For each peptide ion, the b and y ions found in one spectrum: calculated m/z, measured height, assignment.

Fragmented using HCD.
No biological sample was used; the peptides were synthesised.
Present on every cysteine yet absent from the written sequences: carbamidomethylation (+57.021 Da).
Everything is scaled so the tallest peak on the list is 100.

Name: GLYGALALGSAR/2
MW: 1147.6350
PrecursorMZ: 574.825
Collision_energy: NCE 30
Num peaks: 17
171.113 10 b2
175.119 8 y1
246.156 2 y2
333.188 5 y3
334.176 5 b3
390.210 42 y4
391.198 7 b4
462.235 11 b5
489.772 4 y10 2+
503.294 40 y5
574.331 100 y6
646.356 4 b7
687.415 52 y7
758.452 23 y8
815.473 72 y9
816.461 21 b9
978.537 25 y10

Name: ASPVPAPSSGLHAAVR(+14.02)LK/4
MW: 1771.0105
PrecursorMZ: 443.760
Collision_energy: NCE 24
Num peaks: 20
159.076 17 b2
256.129 3 b3
355.198 13 b4
355.889 1 y10 3+
404.761 4 y7 2+
417.251 63 y12 3+
452.250 12 b5
473.281 85 y14 3+
489.814 5 y9 2+
506.303 4 y15 3+
523.287 8 b6
533.330 15 y10 2+
538.654 5 y16 3+
576.846 31 y11 2+
600.419 3 y5
625.372 100 y12 2+
660.891 9 y13 2+
671.456 5 y6
709.417 81 y14 2+
808.515 2 y7

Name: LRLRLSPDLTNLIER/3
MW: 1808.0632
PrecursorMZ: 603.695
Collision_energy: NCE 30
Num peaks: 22
175.119 25 y1
270.192 6 b2
304.162 6 y2
326.734 2 b5 2+
370.250 6 b6 2+
373.214 1 y6 2+
417.246 7 y3
476.290 100 b8 2+
530.330 5 y4
532.832 5 b9 2+
535.796 7 y9 2+
583.356 3 b10 2+
640.378 12 b11 2+
644.373 11 y5
696.920 17 b12 2+
745.420 10 y6
753.462 12 b13 2+
770.446 7 y13 2+
817.983 31 b14 2+
858.504 36 y7
973.531 2 y8
1070.584 4 y9

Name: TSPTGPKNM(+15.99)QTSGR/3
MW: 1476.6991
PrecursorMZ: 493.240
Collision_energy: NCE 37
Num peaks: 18
175.119 13 y1
189.087 42 b2
232.140 11 y2
319.172 38 y3
387.187 3 b4
420.220 62 y4
469.230 13 y8 2+
517.756 59 y9 2+
546.267 91 y10 2+
548.279 45 y5
580.274 5 b11 2+
596.791 100 y11 2+
645.317 34 y12 2+
695.314 18 y6
809.357 44 y7
937.452 11 y8
1034.505 6 y9
1091.526 4 y10

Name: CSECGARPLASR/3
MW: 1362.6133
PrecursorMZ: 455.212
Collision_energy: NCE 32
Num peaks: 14
175.119 15 y1
248.070 7 b2
262.151 2 y2
272.166 4 y5 2+
333.188 5 y3
350.217 5 y6 2+
377.113 3 b3
385.735 8 y7 2+
414.246 52 y8 2+
446.272 2 y4
494.261 78 y9 2+
543.325 26 y5
558.783 82 y10 2+
602.299 100 y11 2+

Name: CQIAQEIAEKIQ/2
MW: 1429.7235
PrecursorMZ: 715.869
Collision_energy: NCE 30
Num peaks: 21
147.076 18 y1
260.160 14 y2
289.096 100 b2
388.255 23 y3
402.181 49 b3
473.218 17 b4
517.298 13 y4
588.335 24 y5
601.276 5 b5
642.834 2 b11 2+
701.419 12 y6
730.319 9 b6
830.462 12 y7
843.403 5 b7
914.440 3 b8
958.520 10 y8
1029.557 24 y9
1043.483 5 b9
1142.642 12 y10
1171.578 1 b10
1284.662 3 b11

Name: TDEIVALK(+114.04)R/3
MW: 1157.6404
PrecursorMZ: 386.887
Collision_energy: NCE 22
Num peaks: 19
175.119 12 y1
209.132 2 y2 2+
217.082 44 b2
265.674 15 y3 2+
301.193 21 y4 2+
346.124 46 b3
350.727 18 y5 2+
407.269 9 y6 2+
417.257 54 y2
459.209 41 b4
471.790 6 y7 2+
529.304 4 y8 2+
530.341 61 y3
558.277 19 b5
601.378 100 y4
629.314 11 b6
700.446 40 y5
742.398 1 b7
813.531 3 y6

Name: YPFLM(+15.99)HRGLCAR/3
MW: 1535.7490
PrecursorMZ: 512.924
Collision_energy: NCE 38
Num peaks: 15
175.119 63 y1
246.156 7 y2
261.123 20 b2
366.700 10 y6 2+
406.187 10 y3
408.192 7 b3
435.230 33 y7 2+
508.747 30 y8 2+
519.271 10 y4
565.289 77 y9 2+
566.292 13 b9 2+
576.292 33 y5
638.824 100 y10 2+
687.350 27 y11 2+
732.393 13 y6

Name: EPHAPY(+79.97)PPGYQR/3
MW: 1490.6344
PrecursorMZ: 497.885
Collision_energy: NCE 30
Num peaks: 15
175.119 8 y1
227.103 1 b2
303.178 2 y2
310.661 17 y5 2+
359.188 35 y6 2+
388.144 2 b6 2+
435.199 2 b4
436.671 2 b7 2+
466.241 12 y3
523.262 27 y4
529.229 2 y8 2+
532.251 2 b5
620.315 100 y5
717.368 13 y6
775.281 11 b6